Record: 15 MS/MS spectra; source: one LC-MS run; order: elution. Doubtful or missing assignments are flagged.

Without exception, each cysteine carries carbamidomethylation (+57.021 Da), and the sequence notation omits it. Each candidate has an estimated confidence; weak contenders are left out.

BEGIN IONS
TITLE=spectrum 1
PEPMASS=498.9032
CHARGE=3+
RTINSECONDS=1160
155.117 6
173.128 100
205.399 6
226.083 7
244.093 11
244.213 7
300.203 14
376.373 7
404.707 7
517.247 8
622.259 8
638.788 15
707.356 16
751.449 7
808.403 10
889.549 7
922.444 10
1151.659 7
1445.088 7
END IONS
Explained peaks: y6 = 707.356; y7 +T = 808.403; y7²⁺ = 404.707; y8 +N = 922.444; y9-H2O²⁺ = 517.247; y11-H2O²⁺ = 638.788; a2 = 173.128; EN-H2O internal = 226.083; EN internal = 244.093
Likeliest peptide: SLENENTSDETKK
Match probability: 0.85
Molecular formula: C59H99N17O28
Intensity explained: 71%
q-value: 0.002

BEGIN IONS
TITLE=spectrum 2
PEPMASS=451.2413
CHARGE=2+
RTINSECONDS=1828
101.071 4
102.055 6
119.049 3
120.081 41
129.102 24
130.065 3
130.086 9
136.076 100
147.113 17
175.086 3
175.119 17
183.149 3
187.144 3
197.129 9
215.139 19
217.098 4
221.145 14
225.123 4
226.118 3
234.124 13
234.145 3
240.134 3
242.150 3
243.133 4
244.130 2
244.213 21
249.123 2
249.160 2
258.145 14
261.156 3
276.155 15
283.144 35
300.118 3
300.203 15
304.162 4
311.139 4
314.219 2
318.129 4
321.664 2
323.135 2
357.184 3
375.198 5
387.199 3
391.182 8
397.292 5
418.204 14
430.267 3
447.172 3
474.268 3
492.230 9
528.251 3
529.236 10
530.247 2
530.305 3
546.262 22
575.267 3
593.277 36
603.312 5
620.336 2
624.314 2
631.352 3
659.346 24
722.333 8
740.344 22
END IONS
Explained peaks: y1 +R = 175.119; y2 +E = 304.162; y3 +N = 418.204; y4 +Q = 546.262; y5 +L = 659.346; b2 +EL = 243.133; y4-H2O = 528.251; y4-NH3 = 529.236; y5-NH3²⁺ = 321.664; b2-H2O = 225.123; a1 = 102.055; a2 = 215.139; imm. Q = 101.071
Likeliest peptide: ELLQNER
Match probability: 0.90
Molecular formula: C37H64N12O14
Intensity explained: 21%
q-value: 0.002
Probable second peptide in the scan: YFTTDEK/2 at m/z 452.21, with y1 = 147.113; y2 = 276.155; b2 = 311.139; y3 = 391.182; y4 = 492.230; y5 = 593.277; y6 = 740.344

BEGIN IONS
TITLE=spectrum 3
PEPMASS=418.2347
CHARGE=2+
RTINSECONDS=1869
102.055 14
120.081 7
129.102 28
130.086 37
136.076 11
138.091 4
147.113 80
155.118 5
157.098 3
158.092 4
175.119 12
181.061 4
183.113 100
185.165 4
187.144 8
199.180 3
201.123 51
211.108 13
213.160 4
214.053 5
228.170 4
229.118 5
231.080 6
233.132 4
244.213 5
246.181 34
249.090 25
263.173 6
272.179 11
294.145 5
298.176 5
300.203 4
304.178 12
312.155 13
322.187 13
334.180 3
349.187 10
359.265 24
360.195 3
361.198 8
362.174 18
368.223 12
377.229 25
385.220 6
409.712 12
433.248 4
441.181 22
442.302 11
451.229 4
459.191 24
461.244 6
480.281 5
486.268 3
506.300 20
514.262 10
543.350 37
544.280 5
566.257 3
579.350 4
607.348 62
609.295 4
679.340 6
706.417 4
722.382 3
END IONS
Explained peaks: y1 +K = 147.113; y2 +V = 246.181; y3 +I = 359.265; y4 +M[Oxidation] = 506.300; y5 +T = 607.348; y5²⁺ = 304.178; y6 +V = 706.417; b2 +EV = 229.118; y1-H2O = 129.102; y1-NH3 = 130.086; y2-H2O = 228.170; y4-CH4SO = 442.302; y5-CH4SO = 543.350; y5-CH4SO²⁺ = 272.179; b2-H2O = 211.108; b3-H2O = 312.155; b4-H2O = 459.191; a1 = 102.055; a2 = 201.123; IV-CO internal = 185.165; IV internal = 213.160; TM[Oxidation]-H2O internal = 231.080; TM[Oxidation] internal = 249.090; M[Oxidation]IV internal = 360.195; TM[Oxidation]I internal = 362.174; VTM[Oxidation]I internal = 461.244
Likeliest peptide: EVTM[Oxidation]IVK
Match probability: 0.98
Molecular formula: C36H66N8O12S
Intensity explained: 61%
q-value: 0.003

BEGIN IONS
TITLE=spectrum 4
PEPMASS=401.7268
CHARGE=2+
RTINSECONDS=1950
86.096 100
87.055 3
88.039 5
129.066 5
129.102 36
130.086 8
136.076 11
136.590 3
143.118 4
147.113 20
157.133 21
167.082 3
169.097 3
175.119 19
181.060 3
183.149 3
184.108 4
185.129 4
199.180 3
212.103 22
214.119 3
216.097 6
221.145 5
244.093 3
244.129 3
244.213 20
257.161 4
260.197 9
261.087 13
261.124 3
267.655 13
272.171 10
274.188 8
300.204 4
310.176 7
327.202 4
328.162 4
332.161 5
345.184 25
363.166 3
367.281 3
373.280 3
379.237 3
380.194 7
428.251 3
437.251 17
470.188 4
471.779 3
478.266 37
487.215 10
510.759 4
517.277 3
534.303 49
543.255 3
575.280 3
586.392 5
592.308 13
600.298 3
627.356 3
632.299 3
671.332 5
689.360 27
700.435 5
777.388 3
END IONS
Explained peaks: y1 +K = 147.113; y2 +Y = 310.176; y4 +PA = 478.266; y5 +N = 592.308; y6 +P = 689.360; y6²⁺ = 345.184; y1-H2O = 129.102; y1-NH3 = 130.086; y5-NH3 = 575.280; a2 = 183.149; PAY internal = 332.161; PNPA internal = 380.194; PNPAY internal = 543.255; imm. L/I = 86.096; imm. N = 87.055; imm. Y = 136.076
Likeliest peptide: IPNPAYK
Match probability: 0.85
Molecular formula: C38H59N9O10
Intensity explained: 47%
Probable second peptide in the scan: ALKDQDPYVR/3 at m/z 402.22, with y1 = 175.119; b2 = 185.129; y2 = 274.188; b4 = 428.251; y3 = 437.251; y4 = 534.303; b6 = 671.332; y6 = 777.388

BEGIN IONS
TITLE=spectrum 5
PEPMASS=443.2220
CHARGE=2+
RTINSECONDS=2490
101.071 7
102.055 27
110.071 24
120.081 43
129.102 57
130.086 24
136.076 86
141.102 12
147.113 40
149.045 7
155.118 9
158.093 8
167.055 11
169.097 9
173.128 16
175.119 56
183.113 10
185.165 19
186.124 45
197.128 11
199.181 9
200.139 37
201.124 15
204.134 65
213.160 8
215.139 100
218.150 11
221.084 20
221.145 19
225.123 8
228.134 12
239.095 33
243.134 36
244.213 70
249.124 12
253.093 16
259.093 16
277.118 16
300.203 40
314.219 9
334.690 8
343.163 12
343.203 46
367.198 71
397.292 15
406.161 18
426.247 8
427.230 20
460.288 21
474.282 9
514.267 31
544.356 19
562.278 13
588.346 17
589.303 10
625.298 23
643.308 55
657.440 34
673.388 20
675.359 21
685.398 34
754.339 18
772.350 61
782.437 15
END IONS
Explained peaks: y1 +K = 147.113; y2 +G = 204.134; y3 +Y = 367.198; y4 +F = 514.267; y5 +E = 643.308; y6 +E = 772.350; b2 +LE = 243.134; y1-H2O = 129.102; y1-NH3 = 130.086; y2-H2O = 186.124; y4-NH3²⁺ = 249.124; y5-H2O = 625.298; y6-H2O = 754.339; b2-H2O = 225.123; a2 = 215.139; EE internal = 259.093; EF internal = 277.118; EEF internal = 406.161; imm. E = 102.055; imm. F = 120.081; imm. Y = 136.076
Likeliest peptide: LEEFYGK
Match probability: 0.98
Molecular formula: C42H60N8O13
Intensity explained: 51%
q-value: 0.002

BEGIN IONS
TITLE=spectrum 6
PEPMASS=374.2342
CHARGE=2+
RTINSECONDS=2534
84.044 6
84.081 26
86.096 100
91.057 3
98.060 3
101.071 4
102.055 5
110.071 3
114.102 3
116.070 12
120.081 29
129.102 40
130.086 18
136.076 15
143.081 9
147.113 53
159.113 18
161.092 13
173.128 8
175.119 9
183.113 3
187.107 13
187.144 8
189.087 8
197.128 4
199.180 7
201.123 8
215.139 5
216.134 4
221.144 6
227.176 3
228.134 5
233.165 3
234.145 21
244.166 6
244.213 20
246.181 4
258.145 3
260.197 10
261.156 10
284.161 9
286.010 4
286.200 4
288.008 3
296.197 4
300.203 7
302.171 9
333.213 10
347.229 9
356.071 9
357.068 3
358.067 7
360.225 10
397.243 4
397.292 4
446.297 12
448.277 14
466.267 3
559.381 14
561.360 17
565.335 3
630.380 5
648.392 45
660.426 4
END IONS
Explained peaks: y1 +K = 147.113; y2 +V = 246.181; y3 +S = 333.213; y4 +L = 446.297; y5 +L = 559.381; y6 +T = 660.426; b2 +ST = 189.087; b3 +L = 302.171; y1-H2O = 129.102; y1-NH3 = 130.086; y4-NH3²⁺ = 215.139; b3-H2O = 284.161; b4-H2O = 397.243; a2 = 161.092; imm. K-NH3 = 84.081; imm. L/I = 86.096
Likeliest peptide: STLLSVK
Match probability: 0.95
Molecular formula: C33H62N8O11
Intensity explained: 44%
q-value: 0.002
Probable second peptide in the scan: VSLTLSK/2 at m/z 374.23, with b2 = 187.107; y2 = 234.145; y3 = 347.229; y4 = 448.277; y5 = 561.360; y6 = 648.392

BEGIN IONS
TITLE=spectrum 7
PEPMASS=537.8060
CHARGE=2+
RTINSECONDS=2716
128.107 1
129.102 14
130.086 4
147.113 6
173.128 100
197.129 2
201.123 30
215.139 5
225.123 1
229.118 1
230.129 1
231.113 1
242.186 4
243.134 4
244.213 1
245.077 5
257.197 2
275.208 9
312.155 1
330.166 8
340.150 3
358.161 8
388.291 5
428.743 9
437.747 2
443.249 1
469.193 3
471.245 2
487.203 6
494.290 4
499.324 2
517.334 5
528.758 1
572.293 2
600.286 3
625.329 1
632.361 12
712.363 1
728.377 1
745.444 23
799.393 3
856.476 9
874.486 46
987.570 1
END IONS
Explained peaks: y1 +K = 147.113; y6 = 632.361; y7 +I = 745.444; y8 +E = 874.486; y8²⁺ = 437.747; b2 +TV = 201.123; b3 +E = 330.166; b4 +I = 443.249; y1-H2O = 129.102; y1-NH3 = 130.086; y8-H2O = 856.476; y8-H2O²⁺ = 428.743; b3-H2O = 312.155; a2 = 173.128; EI-CO internal = 215.139; EI-H2O internal = 225.123; VE internal = 229.118; EI internal = 243.134; EILD internal = 471.245
Likeliest peptide: TVEILDSVAK
Match probability: 0.75

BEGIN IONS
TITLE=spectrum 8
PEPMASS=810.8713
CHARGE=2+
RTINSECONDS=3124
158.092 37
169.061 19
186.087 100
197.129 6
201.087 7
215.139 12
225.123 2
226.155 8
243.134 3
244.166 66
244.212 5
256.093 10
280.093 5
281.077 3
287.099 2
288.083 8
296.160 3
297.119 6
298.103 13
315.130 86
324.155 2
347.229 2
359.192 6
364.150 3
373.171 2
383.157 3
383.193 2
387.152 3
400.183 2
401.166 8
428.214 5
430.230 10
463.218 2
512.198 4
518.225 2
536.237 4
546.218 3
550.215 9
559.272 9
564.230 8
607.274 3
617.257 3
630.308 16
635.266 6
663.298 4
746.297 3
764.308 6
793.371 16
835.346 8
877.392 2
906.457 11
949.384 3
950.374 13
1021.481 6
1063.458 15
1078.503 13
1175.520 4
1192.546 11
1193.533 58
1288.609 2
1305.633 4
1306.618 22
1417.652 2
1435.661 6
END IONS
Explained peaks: y8 = 1021.481; y3-NH3 = 359.192
Likeliest peptide: LDLEECINEEQTK
Match probability: 0.40
Probable second peptide in the scan: NAEINGDLYAEADPK/2 at m/z 810.38, with b2 = 186.087; y2 = 244.166; b3 = 315.130; b4 = 428.214; y4 = 430.230; y5 = 559.272; y6 = 630.308; y7 = 793.371; y8 = 906.457; y10 = 1078.503; y11 = 1192.546; y12 = 1305.633

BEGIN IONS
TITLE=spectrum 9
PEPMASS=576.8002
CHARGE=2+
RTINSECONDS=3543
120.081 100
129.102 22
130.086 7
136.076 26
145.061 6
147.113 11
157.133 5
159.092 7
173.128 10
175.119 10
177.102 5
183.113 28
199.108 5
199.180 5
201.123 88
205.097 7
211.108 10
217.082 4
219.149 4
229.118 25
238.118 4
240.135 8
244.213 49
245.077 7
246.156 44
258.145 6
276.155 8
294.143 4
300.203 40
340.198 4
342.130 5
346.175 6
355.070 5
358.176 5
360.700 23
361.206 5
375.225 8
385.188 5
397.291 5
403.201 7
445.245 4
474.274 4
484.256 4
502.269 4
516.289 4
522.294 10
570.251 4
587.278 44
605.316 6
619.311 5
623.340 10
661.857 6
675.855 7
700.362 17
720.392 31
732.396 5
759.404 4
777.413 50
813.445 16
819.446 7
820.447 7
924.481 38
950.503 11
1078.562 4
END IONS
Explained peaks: y1 +K = 147.113; y2 +E = 276.155; y3 +V = 375.225; y4 +F = 522.294; y5 +T = 623.340; y6 +P = 720.392; y6²⁺ = 360.700; y7 +G = 777.413; y8 +F = 924.481; b2 +EV = 229.118; y1-H2O = 129.102; y1-NH3 = 130.086; y2-H2O = 258.145; y7-H2O = 759.404; b2-H2O = 211.108; b3-H2O = 358.176; a2 = 201.123; FG-CO internal = 177.102; PT internal = 199.108; FG internal = 205.097; PTF internal = 346.175; FGPT internal = 403.201; PTFV internal = 445.245; imm. F = 120.081
Likeliest peptide: EVFGPTFVEK
Match probability: 0.99
Molecular formula: C55H81N11O16
Intensity explained: 52%
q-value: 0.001

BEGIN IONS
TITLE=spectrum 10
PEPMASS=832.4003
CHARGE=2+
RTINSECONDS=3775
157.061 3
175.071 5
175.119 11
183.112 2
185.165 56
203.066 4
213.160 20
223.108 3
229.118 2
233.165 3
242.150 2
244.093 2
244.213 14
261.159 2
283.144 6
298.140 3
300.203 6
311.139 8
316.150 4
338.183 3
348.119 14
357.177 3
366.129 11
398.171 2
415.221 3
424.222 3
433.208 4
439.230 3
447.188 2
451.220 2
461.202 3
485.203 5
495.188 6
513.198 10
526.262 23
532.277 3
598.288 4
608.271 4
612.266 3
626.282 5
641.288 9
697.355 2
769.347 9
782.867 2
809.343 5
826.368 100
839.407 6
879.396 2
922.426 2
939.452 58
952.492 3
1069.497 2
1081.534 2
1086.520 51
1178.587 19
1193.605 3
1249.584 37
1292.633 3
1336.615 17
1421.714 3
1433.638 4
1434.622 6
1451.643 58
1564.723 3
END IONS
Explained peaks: nothing assigned
Likeliest peptide: unassigned
Seems to contain ions of: VLNSYFIGQDSTYR/2 at m/z 831.91, with y1 = 175.119; b2 = 213.160; y2 = 338.183; y3 = 439.230; y4 = 526.262; y5 = 641.288; y6 = 769.347; y7 = 826.368; y8 = 939.452; y9 = 1086.520; y10 = 1249.584; y11 = 1336.615

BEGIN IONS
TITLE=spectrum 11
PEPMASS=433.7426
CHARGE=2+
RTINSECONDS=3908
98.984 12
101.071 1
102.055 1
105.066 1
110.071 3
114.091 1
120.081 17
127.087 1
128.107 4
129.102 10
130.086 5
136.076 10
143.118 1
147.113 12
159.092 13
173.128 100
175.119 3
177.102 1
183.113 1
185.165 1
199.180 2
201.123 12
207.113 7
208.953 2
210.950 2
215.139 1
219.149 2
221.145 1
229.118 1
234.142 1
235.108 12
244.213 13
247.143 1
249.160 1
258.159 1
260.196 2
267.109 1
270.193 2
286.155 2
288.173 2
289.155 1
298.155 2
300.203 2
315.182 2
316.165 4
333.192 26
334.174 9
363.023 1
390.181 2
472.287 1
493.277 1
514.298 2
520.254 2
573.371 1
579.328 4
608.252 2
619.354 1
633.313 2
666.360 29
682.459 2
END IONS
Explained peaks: y1 +K = 147.113; y2 +W = 333.192; y4 +FV = 579.328; y5 +S = 666.360; b2 +SI = 201.123; y1-H2O = 129.102; y1-NH3 = 130.086; y2-H2O = 315.182; y2-NH3 = 316.165; b2-H2O = 183.113; a2 = 173.128; SF-CO internal = 207.113; FV-CO internal = 219.149; SF internal = 235.108; FV internal = 247.143; VW-CO internal = 258.159; VW internal = 286.155; SFV internal = 334.174; SFVW internal = 520.254; imm. F = 120.081; imm. W = 159.092
Likeliest peptide: SISFVWK
Match probability: 0.40

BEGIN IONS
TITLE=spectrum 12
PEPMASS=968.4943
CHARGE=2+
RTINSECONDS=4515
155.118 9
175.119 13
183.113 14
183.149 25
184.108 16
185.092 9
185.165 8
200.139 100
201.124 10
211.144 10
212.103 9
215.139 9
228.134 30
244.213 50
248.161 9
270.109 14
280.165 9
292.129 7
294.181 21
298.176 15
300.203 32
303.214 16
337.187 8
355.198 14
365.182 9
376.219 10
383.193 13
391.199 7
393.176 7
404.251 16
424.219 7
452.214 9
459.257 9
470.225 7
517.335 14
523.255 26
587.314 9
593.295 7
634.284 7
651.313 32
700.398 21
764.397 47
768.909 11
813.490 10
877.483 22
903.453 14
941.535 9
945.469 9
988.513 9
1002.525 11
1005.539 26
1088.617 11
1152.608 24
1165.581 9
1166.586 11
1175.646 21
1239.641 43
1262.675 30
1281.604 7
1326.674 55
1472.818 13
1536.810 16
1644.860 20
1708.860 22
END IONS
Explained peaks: nothing assigned
Likeliest peptide: unassigned

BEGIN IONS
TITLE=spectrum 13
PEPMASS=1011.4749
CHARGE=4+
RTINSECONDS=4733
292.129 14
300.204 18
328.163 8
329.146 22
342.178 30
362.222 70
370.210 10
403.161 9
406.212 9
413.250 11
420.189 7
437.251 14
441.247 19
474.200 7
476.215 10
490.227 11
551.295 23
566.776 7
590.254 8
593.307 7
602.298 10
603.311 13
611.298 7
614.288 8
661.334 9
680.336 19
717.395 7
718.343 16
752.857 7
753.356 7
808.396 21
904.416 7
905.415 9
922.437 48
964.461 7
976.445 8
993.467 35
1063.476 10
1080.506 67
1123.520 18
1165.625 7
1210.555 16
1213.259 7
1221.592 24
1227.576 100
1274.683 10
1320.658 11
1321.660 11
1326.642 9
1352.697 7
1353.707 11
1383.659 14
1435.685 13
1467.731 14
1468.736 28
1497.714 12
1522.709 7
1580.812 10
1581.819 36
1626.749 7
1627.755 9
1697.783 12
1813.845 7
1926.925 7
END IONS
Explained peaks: y3 +YVR = 437.251; y4 +N = 551.295; y5 +E = 680.336; y6 +Q = 808.396; y7 +N = 922.437; y8 +A = 993.467; y9 +S = 1080.506; y10 +F = 1227.576; y10²⁺ = 614.288; y11 +V = 1326.642; y12 +G = 1383.659; y13 +N = 1497.714; y14 +E = 1626.749; y15 +A = 1697.783; b3 +DVN = 329.146; b4 +F = 476.215; b5 +N = 590.254; b6 +K = 718.343; b11 = 1221.592; b11²⁺ = 611.298; b12 +V = 1320.658; b13 +D = 1435.685; b14 +S = 1522.709; b16 +YQ = 1813.845; b17 +I = 1926.925; y7-H2O = 904.416; y7-NH3 = 905.415; y8-NH3 = 976.445; y9-NH3 = 1063.476; y10-NH3 = 1210.555; b10-H2O²⁺ = 566.776; b11-H2O²⁺ = 602.298; b14-H2O²⁺ = 752.857; b14-NH3²⁺ = 753.356; YQ internal = 292.129; QIQ internal = 370.210; QQY internal = 420.189; PFTSAV internal = 603.311; b12 13C = 1321.660; y14 13C = 1627.755
Likeliest peptide: DVNFNKPFTSAVDSYQIQQYAENGVFSANQENYVR
Match probability: 0.99
Molecular formula: C179H260N48O60
Intensity explained: 64%
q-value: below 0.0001

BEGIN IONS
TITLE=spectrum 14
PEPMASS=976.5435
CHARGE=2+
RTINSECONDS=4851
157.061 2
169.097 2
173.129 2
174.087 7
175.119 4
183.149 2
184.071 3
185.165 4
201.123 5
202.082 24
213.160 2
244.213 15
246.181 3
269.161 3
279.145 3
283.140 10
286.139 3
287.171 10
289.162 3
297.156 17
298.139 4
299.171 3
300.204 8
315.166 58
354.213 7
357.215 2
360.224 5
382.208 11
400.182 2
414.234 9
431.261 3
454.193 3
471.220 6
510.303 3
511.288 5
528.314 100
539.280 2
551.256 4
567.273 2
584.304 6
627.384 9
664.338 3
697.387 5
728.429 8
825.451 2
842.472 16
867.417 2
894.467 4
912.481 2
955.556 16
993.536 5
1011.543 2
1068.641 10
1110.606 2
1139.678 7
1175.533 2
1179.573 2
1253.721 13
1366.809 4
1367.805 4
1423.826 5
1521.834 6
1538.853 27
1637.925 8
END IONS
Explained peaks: nothing assigned
Likeliest peptide: none found

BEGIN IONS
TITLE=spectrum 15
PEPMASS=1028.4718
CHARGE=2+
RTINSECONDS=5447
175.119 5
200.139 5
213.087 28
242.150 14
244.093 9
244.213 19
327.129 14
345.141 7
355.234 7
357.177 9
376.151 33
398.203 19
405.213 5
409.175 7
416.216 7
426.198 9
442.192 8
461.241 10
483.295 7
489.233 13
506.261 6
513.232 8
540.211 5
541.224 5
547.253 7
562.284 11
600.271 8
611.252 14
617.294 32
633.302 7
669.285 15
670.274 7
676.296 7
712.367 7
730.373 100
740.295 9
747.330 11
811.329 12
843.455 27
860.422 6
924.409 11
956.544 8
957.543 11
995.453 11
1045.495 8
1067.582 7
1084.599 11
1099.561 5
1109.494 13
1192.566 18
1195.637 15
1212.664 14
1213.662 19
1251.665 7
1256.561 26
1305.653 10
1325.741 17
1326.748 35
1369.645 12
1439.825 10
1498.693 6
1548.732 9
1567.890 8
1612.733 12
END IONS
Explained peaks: y3 +M[Oxidation]DK = 409.175; y4 +M = 540.211; y5 +A = 611.252; y6 +E = 740.295; y7 +A = 811.329; y8 +L = 924.409; y9 +A = 995.453; y10 +N = 1109.494; y11 +F = 1256.561; y12 +I = 1369.645; y13 +E = 1498.693; y14 +N = 1612.733; b4 = 345.141; y5-CH4SO = 547.253; y6-CH4SO = 676.296; y7-CH4SO = 747.330; y8-CH4SO = 860.422; y10-CH4SO = 1045.495; y11-CH4SO = 1192.566; y12-CH4SO = 1305.653; y14-CH4SO = 1548.732; b4-H2O = 327.129; b5-H2O = 426.198; b6-NH3 = 541.224; b7-H2O = 669.285; b7-NH3 = 670.274; NEI internal = 357.177
Likeliest peptide: EGTGVNEIFNALAEAMM[Oxidation]DK
Match probability: 0.95
Molecular formula: C86H138N22O32S2
Intensity explained: 33%
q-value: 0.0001

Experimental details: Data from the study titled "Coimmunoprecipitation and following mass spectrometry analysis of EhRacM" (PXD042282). Organism: Entamoeba histolytica HM-1:IMSS. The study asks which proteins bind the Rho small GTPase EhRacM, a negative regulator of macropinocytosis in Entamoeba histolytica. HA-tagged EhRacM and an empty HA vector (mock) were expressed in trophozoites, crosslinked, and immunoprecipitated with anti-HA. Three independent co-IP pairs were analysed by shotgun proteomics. Recorded for this sample: strain: HM-1:IMSS; material: trophozoites; genotype: empty vector (pEhEx-HA mock); treatment: DSP crosslinking; medium: BIS medium; extract: anti-HA co-immunoprecipitation eluate. Cleaved with trypsin. Mass spectrometer used: Orbitrap Fusion Lumos.